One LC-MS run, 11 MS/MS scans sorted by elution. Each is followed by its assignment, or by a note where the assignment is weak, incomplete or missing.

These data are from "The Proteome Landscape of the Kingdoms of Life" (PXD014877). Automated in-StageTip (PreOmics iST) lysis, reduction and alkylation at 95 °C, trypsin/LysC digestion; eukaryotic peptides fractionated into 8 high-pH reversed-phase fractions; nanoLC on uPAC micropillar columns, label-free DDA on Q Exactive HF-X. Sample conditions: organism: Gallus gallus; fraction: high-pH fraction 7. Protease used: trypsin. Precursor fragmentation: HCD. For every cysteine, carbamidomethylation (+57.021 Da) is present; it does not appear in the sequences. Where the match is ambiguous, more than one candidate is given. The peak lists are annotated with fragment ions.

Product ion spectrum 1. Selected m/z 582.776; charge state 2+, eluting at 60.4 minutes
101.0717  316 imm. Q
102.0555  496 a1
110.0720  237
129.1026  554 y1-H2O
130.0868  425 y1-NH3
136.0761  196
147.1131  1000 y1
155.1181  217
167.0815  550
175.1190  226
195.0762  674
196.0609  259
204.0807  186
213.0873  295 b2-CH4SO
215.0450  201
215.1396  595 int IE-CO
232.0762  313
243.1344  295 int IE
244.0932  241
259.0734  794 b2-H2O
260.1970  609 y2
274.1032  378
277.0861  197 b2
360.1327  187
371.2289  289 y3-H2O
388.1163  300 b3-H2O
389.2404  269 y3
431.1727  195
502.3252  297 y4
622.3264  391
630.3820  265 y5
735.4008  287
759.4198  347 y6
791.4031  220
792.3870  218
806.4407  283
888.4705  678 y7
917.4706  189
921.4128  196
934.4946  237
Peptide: EM[+15.9949]EEQIEIK (very high)
Formula: C48H81N11O20S
Share of listed intensity explained: 57%

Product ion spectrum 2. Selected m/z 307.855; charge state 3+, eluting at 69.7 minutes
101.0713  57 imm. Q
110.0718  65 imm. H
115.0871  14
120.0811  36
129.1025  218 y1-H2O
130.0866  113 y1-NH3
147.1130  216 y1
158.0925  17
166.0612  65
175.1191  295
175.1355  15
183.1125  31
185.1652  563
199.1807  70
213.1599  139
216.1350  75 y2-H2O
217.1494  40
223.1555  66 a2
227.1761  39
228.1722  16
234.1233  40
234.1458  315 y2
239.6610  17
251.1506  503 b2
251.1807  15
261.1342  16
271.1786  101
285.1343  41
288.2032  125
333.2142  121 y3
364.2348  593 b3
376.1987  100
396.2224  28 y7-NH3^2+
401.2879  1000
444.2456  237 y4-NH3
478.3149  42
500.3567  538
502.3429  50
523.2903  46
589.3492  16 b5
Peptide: IHLPQVSK (high)
Formula: C42H72N12O11
Share of listed intensity explained: 43%
Organism: Gallus gallus

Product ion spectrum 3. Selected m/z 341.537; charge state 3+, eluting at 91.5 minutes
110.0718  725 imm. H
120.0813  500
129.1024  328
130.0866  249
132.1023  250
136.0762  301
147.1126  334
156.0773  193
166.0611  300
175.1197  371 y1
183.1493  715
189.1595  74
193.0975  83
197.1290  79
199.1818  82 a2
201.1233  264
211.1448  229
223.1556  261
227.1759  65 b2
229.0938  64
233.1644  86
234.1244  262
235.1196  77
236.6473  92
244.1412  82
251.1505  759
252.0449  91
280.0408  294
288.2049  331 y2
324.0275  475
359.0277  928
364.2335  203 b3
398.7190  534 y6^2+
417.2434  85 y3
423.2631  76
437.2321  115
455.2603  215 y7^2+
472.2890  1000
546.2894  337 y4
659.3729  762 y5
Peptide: LLHIEELR (very high)
Formula: C46H79N13O13
Share of listed intensity explained: 30%

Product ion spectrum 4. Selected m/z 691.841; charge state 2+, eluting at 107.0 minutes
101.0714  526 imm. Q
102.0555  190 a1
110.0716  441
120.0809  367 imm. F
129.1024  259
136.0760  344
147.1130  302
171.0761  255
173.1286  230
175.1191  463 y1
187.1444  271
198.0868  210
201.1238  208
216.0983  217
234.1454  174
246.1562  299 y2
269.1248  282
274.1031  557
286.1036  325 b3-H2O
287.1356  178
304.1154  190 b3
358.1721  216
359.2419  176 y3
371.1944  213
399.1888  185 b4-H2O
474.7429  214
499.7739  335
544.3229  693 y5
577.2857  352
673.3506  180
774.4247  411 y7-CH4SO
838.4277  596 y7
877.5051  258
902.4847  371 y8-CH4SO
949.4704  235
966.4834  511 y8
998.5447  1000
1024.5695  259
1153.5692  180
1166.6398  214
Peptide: ESSLQM[+15.9949]FGQLAR (very high)
Formula: C58H95N17O20S
Share of listed intensity explained: 41%

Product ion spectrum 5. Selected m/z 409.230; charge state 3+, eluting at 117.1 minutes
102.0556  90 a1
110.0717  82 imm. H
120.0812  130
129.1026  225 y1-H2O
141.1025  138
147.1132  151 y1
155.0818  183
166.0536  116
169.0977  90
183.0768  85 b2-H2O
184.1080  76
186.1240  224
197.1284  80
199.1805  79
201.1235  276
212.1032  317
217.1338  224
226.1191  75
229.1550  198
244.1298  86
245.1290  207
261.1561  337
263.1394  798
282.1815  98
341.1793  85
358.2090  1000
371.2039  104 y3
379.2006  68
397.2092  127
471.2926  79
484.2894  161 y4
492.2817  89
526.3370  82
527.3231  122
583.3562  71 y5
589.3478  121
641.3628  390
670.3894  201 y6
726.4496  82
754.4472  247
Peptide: EAEILSVLSHK (high)
Formula: C54H92N14O18
Share of listed intensity explained: 16%

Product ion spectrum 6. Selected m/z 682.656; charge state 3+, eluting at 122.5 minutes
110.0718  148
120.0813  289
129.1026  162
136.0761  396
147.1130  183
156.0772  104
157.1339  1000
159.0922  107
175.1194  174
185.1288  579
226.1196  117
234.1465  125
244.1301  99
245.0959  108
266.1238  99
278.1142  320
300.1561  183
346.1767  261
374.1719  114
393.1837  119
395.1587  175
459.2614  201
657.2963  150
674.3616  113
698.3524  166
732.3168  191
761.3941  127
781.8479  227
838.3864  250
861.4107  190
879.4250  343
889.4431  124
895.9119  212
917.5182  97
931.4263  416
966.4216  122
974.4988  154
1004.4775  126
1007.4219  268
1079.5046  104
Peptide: unidentified

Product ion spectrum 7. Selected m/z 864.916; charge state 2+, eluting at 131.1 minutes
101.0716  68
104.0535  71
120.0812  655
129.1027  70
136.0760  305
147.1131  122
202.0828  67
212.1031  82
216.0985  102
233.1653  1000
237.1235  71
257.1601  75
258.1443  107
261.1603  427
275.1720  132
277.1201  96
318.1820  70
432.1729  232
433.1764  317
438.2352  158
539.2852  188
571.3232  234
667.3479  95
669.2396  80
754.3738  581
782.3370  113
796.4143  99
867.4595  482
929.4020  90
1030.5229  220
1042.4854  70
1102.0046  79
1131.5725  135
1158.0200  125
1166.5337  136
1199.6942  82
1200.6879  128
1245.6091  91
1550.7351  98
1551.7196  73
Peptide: not identified

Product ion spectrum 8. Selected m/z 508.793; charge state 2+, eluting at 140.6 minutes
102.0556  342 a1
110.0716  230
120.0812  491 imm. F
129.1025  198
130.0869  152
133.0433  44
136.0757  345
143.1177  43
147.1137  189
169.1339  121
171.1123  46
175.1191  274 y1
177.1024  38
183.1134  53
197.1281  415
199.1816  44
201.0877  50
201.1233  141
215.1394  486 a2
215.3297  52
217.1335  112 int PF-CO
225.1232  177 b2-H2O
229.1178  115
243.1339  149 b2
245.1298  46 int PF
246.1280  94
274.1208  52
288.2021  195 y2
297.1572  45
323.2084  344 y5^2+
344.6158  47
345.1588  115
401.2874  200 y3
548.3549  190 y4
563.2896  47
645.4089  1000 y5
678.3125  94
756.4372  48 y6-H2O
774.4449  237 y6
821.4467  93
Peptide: ELEPFLLR (high)
Formula: C48H77N11O13
Share of listed intensity explained: 60%

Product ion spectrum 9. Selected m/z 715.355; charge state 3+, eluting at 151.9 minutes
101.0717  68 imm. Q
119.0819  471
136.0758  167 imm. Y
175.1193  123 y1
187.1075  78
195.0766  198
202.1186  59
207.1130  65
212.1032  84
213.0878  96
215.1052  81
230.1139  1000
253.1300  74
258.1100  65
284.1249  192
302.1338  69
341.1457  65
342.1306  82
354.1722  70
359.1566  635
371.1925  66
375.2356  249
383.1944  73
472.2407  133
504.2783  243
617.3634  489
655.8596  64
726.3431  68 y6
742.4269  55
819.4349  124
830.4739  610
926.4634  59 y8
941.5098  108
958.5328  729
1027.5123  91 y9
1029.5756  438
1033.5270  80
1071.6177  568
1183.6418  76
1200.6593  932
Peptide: YESSALPAGQLTSLTEYASR (low)
Looks chimeric with: TQELQNVLESLR/2 at m/z 715.39, with b2 230.1139 | b3 359.1566 | y3 375.2356 | b4 472.2407 | y4 504.2783 | y5 617.3634 | y7 830.4739 | y8 958.5328 | y9 1071.6177 | y10 1200.6593

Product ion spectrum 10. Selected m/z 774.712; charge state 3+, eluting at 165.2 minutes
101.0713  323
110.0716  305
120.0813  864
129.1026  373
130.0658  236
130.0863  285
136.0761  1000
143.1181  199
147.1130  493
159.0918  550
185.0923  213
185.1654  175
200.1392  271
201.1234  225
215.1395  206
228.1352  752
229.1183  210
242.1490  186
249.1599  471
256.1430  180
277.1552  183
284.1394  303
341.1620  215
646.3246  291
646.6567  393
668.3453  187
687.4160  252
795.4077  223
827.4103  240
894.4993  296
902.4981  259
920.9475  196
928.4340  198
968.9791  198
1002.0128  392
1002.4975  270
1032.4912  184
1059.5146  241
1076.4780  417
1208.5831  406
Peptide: no reliable match

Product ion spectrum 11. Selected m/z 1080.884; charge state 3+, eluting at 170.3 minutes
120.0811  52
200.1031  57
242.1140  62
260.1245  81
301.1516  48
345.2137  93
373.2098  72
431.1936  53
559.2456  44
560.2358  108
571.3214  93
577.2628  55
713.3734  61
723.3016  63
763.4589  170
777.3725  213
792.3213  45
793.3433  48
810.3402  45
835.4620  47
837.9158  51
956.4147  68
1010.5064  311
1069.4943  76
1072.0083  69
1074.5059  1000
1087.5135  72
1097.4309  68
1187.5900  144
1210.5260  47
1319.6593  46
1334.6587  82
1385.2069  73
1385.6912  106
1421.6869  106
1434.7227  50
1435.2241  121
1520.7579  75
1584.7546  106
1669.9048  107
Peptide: unknown